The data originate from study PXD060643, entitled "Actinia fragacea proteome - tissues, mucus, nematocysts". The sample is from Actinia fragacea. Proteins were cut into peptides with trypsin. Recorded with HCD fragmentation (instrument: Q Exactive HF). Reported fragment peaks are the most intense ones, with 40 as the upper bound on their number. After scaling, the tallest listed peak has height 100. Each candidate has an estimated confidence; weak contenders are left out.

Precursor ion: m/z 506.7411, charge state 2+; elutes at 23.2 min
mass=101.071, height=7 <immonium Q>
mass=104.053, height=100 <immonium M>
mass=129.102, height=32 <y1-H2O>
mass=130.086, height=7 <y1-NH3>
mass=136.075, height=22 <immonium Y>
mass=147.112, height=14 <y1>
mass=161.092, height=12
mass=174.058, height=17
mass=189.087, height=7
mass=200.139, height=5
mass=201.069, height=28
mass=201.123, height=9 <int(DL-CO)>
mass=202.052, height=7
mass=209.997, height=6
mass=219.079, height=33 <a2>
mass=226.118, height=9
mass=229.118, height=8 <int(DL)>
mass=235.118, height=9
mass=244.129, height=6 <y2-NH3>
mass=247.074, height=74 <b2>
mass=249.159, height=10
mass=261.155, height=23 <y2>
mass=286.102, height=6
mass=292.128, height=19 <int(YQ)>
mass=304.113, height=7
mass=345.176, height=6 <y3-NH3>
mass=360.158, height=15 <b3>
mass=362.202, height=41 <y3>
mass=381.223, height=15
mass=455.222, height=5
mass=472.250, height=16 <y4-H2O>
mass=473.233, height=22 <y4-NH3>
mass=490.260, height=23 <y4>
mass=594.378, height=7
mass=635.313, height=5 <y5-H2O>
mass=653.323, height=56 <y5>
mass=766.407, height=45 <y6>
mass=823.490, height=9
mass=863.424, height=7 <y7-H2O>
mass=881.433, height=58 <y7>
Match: MDLYQTNK
Posterior probability: 0.99
Modifications: none; Elemental formula: C43H69N11O15S; Precursor mass error: -1.9 ppm; Bond coverage: 7 of 7; Protein: ZP domain-containing protein-like (LOC116286477, A0A6P8H8V9)